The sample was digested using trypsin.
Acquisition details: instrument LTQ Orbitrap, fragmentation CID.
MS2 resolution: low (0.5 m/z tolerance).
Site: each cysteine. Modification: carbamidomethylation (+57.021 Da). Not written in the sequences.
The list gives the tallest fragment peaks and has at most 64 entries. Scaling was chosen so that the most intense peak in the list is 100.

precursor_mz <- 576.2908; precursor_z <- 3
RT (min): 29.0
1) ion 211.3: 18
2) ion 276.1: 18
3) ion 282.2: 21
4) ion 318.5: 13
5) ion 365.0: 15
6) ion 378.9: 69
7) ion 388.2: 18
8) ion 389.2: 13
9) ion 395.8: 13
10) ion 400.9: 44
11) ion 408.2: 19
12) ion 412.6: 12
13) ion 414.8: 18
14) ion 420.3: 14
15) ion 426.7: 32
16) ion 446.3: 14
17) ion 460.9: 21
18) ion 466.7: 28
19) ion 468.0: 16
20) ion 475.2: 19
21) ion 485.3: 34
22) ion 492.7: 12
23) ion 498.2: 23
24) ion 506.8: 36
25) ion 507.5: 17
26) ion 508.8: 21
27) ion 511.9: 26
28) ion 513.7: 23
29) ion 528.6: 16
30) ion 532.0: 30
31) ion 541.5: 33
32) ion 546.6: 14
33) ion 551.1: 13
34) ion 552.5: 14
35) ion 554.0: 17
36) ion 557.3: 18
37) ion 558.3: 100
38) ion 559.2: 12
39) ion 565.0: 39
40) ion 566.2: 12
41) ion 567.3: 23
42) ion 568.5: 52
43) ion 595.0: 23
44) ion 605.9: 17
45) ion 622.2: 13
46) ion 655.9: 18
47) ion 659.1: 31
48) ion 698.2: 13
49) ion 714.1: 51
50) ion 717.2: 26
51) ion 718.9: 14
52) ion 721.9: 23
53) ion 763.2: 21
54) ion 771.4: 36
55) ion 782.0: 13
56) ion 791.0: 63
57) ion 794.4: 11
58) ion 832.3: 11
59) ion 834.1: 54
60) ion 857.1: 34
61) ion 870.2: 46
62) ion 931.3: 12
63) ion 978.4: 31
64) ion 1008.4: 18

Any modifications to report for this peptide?
Modified: yes (oxidation on M6 and oxidation on M15).

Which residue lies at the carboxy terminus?
It is lysine (K).

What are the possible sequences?
#1 ALVNNM[+15.9949]VVGVSEGFM[+15.9949]K	confident, 99%

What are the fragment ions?
y6 714.1, y8 870.2, y9^2+ 485.3, y14^2+ 771.4, b5 511.9, b6 659.1, b8 857.1, b10^2+ 507.5, b14^2+ 717.2, b15^2+ 791.0, b10-18^2+ or y4 498.2

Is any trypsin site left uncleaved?
It has none.

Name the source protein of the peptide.
Large ribosomal subunit protein uL6 (rplF, A0A2T5IP81), residues 70 to 85.

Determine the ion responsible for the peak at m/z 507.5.
m/z 507.5, ion b10^2+, the first 10 residues (ALVNNMVVGV), charge 2+.

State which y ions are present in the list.
y6, y8, y9 and y14.